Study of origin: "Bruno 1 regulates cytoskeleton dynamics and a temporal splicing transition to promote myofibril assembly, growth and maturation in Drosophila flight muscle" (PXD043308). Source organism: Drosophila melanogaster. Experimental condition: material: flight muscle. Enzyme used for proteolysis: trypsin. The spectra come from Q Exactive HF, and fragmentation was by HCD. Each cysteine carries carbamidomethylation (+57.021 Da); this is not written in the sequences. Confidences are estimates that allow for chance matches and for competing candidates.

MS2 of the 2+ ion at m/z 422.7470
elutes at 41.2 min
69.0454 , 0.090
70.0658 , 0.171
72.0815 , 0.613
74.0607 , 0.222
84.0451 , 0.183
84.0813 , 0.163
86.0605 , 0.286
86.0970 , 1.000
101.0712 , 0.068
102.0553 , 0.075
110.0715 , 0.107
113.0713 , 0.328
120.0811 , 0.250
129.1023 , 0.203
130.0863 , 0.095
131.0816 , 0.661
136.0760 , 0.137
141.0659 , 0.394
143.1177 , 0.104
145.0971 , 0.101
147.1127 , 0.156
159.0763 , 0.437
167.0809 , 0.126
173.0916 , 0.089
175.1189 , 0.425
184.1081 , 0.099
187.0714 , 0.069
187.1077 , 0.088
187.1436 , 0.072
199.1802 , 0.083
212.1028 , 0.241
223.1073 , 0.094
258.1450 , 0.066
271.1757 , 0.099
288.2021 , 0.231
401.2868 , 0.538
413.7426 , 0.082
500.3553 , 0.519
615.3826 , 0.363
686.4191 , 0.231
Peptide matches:
1. GTADVLLR: 0.99
Mass error: -2.3 ppm; Matched intensity: 67%; Bonds covered: 6 of 7
Annotated peaks: 72.0815: V immonium, 74.0607: T immonium, 86.0970: L/I immonium, 131.0816: a2+, 141.0659: b2-H2O+, 145.0971: internal-TA-CO, 159.0763: b2+, 173.0916: internal-TA, 175.1189: y1+, 187.0714: internal-AD, 212.1028: b3-H2O+, 271.1757: y2-NH3+, 288.2021: y2+, 401.2868: y3+, 413.7426: parent-H2O++, 500.3553: y4+, 615.3826: y5+, 686.4191: y6+